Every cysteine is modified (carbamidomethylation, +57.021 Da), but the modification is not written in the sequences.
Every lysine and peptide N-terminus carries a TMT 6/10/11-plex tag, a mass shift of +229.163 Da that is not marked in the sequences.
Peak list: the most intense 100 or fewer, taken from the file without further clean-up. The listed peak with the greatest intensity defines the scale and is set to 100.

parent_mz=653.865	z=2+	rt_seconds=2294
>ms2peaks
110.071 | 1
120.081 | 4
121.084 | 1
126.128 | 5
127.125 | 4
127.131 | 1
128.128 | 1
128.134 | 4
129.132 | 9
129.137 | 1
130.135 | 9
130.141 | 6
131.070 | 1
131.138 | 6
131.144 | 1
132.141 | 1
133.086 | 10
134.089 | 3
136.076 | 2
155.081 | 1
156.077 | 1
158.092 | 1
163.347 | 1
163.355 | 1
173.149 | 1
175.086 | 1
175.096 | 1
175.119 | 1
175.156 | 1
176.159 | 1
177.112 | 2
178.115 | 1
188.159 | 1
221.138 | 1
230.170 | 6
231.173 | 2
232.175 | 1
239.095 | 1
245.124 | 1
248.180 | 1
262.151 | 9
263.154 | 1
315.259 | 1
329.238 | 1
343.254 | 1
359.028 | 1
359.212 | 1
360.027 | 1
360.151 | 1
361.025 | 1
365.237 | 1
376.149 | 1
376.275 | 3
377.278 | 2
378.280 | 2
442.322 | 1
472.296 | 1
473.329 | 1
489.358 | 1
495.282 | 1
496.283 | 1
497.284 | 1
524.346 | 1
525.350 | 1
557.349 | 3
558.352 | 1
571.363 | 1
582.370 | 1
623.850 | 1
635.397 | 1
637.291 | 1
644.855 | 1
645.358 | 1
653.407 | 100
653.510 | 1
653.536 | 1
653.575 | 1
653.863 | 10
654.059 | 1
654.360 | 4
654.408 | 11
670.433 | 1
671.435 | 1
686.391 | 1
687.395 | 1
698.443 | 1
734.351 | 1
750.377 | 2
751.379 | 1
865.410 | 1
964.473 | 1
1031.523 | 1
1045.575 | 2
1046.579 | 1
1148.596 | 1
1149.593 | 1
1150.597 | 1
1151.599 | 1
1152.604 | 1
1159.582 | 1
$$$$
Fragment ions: 175.119 is y1 +R, 262.151 is y2 +S, 637.291 is y5 +PYD, 750.377 is y6 +L, 865.410 is y7 +D, 964.473 is y8 +V, 343.254 is b1 +L, 442.322 is b2 +V, 557.349 is b3 +D, 670.433 is b4 +L, 1045.575 is b7 +PYD, 158.092 is y1-NH3, 245.124 is y2-NH3, 360.151 is y3-NH3, 315.259 is a1, 644.855 is p-H2O++, 653.863 is p++, 376.149 is internal PYD, 136.076 is imm. Y, 230.170 is whole tag, 126.128 is reporter, 127.125 is reporter, 127.131 is reporter, 128.128 is reporter, 128.134 is reporter, 129.132 is reporter, 129.137 is reporter, 130.135 is reporter, 130.141 is reporter, 131.138 is reporter, 131.144 is reporter, 132.141 is reporter iso1, 231.173 is whole tag iso1, 232.175 is whole tag iso2, 263.154 is y2 iso1, 558.352 is b3 iso1, 654.360 is p++ iso1, 671.435 is b4 iso1, 751.379 is y6 iso1, 1046.579 is b7 iso1
Candidate: LVDLPYDSR
ID confidence: very high
Formula: C56[13C]4H96N13[15N]O18; Monoisotopic mass: 1305.7132 Da; Matched intensity: 37%; Bond coverage: 6 of 8; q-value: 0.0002; Organism: Oceanidesulfovibrio marinus; Observed mass: 1305.715 Da; Residues the ladder does not order: P5-D7

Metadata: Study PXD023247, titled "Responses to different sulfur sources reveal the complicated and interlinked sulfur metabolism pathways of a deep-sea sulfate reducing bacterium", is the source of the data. The sample is from Oceanidesulfovibrio marinus. The sample: run type: fraction series; strain: CS1; material: cells. The proteins had been digested by trypsin. Acquisition details: instrument Q Exactive Plus, fragmentation HCD.